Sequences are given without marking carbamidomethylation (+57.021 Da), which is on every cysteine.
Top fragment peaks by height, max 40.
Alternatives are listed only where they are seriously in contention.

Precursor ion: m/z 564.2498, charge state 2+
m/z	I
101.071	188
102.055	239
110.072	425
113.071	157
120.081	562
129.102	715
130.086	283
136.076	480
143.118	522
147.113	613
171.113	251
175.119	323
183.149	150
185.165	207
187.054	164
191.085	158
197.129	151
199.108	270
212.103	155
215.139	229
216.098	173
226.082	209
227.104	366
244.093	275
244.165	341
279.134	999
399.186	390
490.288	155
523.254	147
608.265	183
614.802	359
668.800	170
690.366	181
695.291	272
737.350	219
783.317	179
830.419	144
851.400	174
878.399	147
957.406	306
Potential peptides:
  GIDFSN[Deamidated]GSSSR: possible, 40%
Measured neutral mass: 1126.485 Da
Peak assignments: 120.081 (immonium F), 143.118 (a2), 171.113 (b2), 175.119 (y1), 608.265 (y6), 695.291 (y7), 957.406 (y9)

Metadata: Proteins were cut into peptides with trypsin. The fragments were produced by HCD.